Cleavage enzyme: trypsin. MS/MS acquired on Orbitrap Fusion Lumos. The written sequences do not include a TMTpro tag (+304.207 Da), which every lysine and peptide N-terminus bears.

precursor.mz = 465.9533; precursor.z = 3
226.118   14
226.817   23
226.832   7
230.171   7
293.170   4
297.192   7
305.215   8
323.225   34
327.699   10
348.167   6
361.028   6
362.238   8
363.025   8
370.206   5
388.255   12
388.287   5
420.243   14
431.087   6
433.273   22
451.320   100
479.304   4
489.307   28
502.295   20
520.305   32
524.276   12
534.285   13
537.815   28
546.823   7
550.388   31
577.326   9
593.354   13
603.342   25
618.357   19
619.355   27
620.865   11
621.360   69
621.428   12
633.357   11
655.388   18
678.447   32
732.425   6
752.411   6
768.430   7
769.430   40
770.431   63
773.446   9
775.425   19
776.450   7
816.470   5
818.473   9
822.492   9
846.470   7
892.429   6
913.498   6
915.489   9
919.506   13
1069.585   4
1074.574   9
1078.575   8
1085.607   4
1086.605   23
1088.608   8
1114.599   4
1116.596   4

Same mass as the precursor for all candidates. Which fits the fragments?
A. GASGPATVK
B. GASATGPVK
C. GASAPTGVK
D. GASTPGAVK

Select D (GASTPGAVK). Matches among the b and y ions: 7 for A, 6 for B, 6 for C and 11 for D.

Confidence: very high
Labelled peaks: 226.118 [int. PGA], 305.215 [cleaved tag], 362.238 [b1], 388.255 [y5^2], 433.273 [b2], 451.320 [y1], 502.295 [b3-H2O], 520.305 [b3], 550.388 [y2], 593.354 [a4], 603.342 [b4-H2O], 621.360 [b4], 621.428 [y3], 678.447 [y4], 775.425 [b6], 818.473 [a7], 846.470 [b7]